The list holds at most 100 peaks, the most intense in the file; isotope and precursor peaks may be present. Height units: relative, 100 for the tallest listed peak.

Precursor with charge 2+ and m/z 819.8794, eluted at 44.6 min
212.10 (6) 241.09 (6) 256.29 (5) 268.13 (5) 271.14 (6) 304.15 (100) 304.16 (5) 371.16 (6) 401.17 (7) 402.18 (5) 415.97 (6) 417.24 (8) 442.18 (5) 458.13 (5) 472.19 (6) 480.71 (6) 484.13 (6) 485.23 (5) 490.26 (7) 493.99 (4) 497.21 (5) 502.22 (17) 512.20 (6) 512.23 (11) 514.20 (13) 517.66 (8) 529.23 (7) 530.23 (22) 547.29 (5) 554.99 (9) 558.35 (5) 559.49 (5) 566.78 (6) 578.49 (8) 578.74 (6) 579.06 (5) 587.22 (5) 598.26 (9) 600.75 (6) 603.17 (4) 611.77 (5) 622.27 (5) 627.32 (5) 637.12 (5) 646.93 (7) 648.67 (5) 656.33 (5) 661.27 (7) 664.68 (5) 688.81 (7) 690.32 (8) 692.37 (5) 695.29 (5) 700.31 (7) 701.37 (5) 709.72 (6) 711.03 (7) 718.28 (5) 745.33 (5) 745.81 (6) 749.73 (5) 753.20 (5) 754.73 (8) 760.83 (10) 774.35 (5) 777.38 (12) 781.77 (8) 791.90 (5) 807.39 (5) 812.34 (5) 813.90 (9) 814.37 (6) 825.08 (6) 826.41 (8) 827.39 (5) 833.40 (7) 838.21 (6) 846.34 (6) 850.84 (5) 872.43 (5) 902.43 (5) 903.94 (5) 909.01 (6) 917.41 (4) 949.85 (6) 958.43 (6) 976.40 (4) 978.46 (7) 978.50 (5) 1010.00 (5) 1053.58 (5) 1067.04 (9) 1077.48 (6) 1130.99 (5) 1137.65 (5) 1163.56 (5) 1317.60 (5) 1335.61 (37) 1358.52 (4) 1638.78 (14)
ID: GSWAGAMGQTQFIPTS (80%); else other (20%)
Precursor neutral mass: 1637.744 Da
Labelled peaks: 304.15 [y(3)], 402.18 [b(4)], 417.24 [y(4)], 490.26 [int. TQFI], 512.23 [b(6)-H2O], 530.23 [b(6)], 661.27 [b(7)], 692.37 [y(6)], 718.28 [b(8)], 846.34 [b(9)], 978.50 [y(9)], 1163.56 [y(11)-NH3], 1317.60 [b(13)-H2O], 1335.61 [b(13)]

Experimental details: The material is from Caulobacter vibrioides NA1000. Sample conditions: strain: NA1000; medium: PYE. Protein cleavage by trypsin. MS used: timsTOF Pro.